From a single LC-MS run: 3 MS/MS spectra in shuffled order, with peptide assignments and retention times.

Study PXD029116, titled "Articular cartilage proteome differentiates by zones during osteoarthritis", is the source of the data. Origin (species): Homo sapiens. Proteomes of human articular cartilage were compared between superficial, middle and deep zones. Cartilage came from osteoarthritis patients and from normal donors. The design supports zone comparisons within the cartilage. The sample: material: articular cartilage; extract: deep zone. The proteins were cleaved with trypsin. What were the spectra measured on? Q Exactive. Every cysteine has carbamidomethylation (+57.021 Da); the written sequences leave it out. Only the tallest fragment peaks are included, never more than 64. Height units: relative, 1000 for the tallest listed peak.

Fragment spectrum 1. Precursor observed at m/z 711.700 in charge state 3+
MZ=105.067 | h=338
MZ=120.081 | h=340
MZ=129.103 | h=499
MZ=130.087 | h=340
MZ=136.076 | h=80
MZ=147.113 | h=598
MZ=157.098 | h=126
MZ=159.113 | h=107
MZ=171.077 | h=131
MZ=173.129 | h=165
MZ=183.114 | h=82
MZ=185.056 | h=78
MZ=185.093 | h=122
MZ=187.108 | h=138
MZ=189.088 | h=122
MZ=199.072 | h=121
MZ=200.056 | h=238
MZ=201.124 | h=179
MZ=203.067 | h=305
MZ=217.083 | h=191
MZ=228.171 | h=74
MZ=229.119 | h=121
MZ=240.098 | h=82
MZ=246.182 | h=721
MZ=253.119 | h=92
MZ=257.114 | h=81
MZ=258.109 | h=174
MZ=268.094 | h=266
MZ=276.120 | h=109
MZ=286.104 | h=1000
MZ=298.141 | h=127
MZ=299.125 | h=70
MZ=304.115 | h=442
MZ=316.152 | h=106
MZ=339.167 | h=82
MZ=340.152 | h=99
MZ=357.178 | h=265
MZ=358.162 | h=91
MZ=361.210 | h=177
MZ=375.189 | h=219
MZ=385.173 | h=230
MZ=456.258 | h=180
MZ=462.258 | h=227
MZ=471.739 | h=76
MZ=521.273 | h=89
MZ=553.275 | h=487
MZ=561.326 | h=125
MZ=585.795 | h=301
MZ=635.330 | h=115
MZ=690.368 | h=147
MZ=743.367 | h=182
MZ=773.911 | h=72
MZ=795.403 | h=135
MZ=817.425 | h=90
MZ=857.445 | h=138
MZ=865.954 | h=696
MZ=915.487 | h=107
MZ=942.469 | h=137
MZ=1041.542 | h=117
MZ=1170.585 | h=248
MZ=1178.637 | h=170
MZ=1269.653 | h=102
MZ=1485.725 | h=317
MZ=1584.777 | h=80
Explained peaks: y1 +K 147.11, y2 +V 246.18, y3 +D 361.21, y4 +T 462.26, y5 +V 561.33, y6 +E 690.37, y10 1178.64, y13²⁺ +PRD 773.91, y14²⁺ +S 817.43, y15²⁺ +P 865.95, y16²⁺ +V 915.49, b2 +SD 203.07, b3 +T 304.12, y1-H2O 129.10, y1-NH3 130.09, y2-H2O 228.17, y15-NH3²⁺ 857.45, b2-H2O 185.06, b3-H2O 286.10, b4-H2O 385.17, a3 276.12, int(PS-CO) 157.10, int(TV-CO) 173.13, int(TV-H2O) 183.11, int(PS) 185.09, int(DT-CO) 189.09, int(DT-H2O) 199.07, int(TV) 201.12, int(DT) 217.08, int(DL) 229.12, int(DTV-H2O) 298.14, int(DTV) 316.15, int(DLQ[Deamidated]) 358.16, int(PSPRD) 553.28, imm. F 120.08
Best candidate: SDTVPSPRDLQ[Deamidated]FVEVTDVK
Conf.: very likely, 95%
RT (min): 26.9

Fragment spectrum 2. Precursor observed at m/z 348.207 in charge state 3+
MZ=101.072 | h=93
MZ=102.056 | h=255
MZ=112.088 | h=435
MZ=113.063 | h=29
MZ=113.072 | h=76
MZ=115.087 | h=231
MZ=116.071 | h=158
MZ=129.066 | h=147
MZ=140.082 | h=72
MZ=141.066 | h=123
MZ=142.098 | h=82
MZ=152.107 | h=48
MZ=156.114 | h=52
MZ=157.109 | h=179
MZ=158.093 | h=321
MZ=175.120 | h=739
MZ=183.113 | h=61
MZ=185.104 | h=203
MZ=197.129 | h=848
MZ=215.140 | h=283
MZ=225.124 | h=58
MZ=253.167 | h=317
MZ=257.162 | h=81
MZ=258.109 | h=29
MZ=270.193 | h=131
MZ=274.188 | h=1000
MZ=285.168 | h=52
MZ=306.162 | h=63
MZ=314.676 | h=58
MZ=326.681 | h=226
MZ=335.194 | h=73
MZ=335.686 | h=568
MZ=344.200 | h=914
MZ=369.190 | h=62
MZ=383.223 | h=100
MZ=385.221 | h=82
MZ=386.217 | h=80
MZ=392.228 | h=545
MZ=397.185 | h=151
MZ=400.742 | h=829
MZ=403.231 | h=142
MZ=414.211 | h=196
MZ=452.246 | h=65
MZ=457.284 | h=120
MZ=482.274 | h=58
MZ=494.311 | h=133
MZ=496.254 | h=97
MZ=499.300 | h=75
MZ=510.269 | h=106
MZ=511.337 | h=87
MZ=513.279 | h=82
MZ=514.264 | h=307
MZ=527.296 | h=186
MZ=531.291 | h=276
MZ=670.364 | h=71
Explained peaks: y1 +R 175.12, y2 +V 274.19, y3 +Q[Deamidated] 403.23, y4 +Q 531.29, y5²⁺ +R 344.20, y6²⁺ +L 400.74, y7²⁺ +L 457.28, y1-H2O 157.11, y1-NH3 158.09, y2-NH3 257.16, y3-H2O 385.22, y4-H2O 513.28, y4-NH3 514.26, y5-NH3 670.36, y5-NH3²⁺ 335.69, y6-NH3²⁺ 392.23, b2-H2O 225.12, b4-H2O 494.31, a1 102.06, a2 215.14, int(QQ[Deamidated]) 258.11, int(LR) 270.19, int(RQ) 285.17, int(RQQ[Deamidated]) 414.21, int(LLRQ) 511.34, int(LRQQ[Deamidated]) 527.30, imm. Q 101.07, imm. R-NH3 112.09
Best candidate: ELLRQQ[Deamidated]VR
Conf.: very likely, 95%
RT (min): 17.4

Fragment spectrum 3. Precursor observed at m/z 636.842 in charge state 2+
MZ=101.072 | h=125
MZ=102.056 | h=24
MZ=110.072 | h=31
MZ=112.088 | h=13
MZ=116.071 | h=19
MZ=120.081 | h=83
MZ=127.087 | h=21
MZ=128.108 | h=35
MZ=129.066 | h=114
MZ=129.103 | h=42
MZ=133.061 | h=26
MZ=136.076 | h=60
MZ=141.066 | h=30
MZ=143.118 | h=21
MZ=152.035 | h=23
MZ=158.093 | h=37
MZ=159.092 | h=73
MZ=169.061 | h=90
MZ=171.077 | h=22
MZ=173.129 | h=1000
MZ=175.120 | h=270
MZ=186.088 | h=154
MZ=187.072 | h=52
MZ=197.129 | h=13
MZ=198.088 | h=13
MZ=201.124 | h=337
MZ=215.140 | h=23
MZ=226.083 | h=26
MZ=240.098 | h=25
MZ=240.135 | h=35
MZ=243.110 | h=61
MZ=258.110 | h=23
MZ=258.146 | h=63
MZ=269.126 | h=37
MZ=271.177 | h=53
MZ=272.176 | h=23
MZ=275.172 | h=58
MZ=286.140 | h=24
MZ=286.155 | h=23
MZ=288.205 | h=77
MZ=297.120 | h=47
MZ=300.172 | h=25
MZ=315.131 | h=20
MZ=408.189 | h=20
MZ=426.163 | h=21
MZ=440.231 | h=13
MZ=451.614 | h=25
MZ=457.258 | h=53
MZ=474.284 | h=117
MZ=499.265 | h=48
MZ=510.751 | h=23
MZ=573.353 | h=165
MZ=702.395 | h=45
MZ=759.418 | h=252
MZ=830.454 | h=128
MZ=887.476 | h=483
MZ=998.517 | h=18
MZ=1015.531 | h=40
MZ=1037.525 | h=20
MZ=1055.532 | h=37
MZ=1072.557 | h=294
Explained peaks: y1 +R 175.12, y2 +L 288.21, y3 +W 474.28, y4 +V 573.35, y5 +E 702.40, y6 +G 759.42, y7 +A 830.45, y8 +G 887.48, y9 +Q 1015.53, y10 +G 1072.56, b2 +SL 201.12, b3 +G 258.15, y1-NH3 158.09, y2-NH3 271.18, y3-NH3 457.26, y9-NH3 998.52, y9-H2O²⁺ 499.27, y10-NH3 1055.53, b3-H2O 240.14, a2 173.13, int(GA) 129.07, int(GE-H2O) 169.06, int(GQ) 186.09, int(GE) 187.07, int(AGE-H2O) 240.10, int(GQG) 243.11, int(AGE) 258.11, int(WL-CO) 272.18, int(GEV) 286.14, int(VW) 286.16, int(WL) 300.17, int(GAGE) 315.13, imm. Q 101.07, imm. E 102.06, imm. R-NH3 112.09, imm. W 159.09
Best candidate: SLGQGAGEVWLR
Conf.: near certain, 99%
RT (min): 25.2